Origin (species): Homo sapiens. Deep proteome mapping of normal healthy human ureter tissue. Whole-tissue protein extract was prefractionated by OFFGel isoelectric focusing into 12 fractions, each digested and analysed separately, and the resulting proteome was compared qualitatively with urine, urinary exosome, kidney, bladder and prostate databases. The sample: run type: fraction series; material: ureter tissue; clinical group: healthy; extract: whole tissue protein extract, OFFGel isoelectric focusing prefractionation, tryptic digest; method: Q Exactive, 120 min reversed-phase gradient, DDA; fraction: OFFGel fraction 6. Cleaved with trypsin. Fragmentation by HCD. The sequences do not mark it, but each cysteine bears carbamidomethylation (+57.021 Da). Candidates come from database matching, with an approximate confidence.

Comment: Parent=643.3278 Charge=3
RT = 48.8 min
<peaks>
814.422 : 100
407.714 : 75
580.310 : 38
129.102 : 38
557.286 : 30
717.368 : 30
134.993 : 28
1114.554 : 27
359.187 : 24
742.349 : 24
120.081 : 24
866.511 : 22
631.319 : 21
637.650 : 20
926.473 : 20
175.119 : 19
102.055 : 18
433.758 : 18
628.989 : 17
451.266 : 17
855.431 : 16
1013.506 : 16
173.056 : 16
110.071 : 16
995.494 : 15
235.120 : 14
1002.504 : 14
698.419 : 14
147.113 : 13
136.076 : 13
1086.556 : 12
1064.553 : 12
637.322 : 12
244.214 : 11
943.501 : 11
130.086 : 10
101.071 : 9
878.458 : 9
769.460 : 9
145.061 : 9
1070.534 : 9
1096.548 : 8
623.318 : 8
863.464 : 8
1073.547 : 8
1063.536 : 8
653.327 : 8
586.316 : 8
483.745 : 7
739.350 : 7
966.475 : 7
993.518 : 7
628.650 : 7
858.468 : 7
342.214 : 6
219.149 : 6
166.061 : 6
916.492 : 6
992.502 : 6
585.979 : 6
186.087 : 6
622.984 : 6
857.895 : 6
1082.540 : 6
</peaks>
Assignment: (+43.01)-EQGLRDIASTPHELYR
Assignment confidence: 0.99
Species: Homo sapiens
Observed mass: 1926.962 Da
Peak assignments:
ion	m/z
y6	814.422
y6^2	407.714
y4	580.310
y5	717.368
b10	1114.554
y5^2	359.187
b6	742.349
precursor-NH3^3	637.650
b8	926.473
y1	175.119
imm. E	102.055
y3	451.266
b7	855.431
b9	1013.506
b1	173.056
imm. H	110.071
b9-H2O	995.494
PH internal	235.120
y8	1002.504
imm. Y	136.076
a10	1086.556
precursor-H2O^3	637.322
imm. Q	101.071
y15^2	878.458
a1	145.061
b10-H2O	1096.548
y9	1073.547
y15^3 isotope	586.316
b13^2	739.350
y15^3	585.979
QG internal	186.087